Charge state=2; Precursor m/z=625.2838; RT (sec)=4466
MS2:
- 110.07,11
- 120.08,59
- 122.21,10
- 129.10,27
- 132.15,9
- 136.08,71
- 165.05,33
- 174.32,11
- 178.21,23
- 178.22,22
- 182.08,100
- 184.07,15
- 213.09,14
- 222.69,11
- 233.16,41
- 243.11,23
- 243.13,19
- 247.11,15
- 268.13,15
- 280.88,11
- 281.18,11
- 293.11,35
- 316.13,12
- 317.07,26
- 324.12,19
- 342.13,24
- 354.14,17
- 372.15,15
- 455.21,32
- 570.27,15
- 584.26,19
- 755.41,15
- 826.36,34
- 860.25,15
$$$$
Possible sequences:
1) [Gln->pyro-Glu]-QTELENQLEY (0.99)
Mods: cyclisation to pyroglutamate on the N-terminus
Formula: C54H80N12O22
Calculated monoisotopic mass: 1248.5510 Da
From protein: Serine/threonine-protein kinase TAO3 (TAOK3, Q9H2K8)
Organism: Homo sapiens
Order not fixed by the main ion series: Q1-T2, N6-Q7, L8-E9
Identified fragments:
| m/z | ion |
|---|---|
| 136.08 | imm. Y |
| 182.08 | y1 |
| 213.09 | b2 |
| 243.11 | internal NQ |
| 243.13 | internal EL |
| 293.11 | y2-18 |
| 324.12 | b3-18 |
| 342.13 | b3 |
| 354.14 | internal ENQ-18 |
| 372.15 | internal ENQ |
| 455.21 | b4 |
| 584.26 | b5 |
| 826.36 | b7 |

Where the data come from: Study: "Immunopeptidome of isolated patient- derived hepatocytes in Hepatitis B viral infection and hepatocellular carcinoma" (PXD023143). Organism(s): Homo sapiens. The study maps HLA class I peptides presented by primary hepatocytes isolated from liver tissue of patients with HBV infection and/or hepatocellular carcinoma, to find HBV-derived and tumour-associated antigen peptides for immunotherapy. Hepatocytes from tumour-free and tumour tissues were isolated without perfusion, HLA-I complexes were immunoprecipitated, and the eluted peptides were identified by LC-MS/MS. Sample conditions: extract: HLA-I bound peptides (immunoprecipitation). No protease digestion was performed before the peptides were measured. Acquisition details: instrument Orbitrap Fusion Lumos, fragmentation HCD.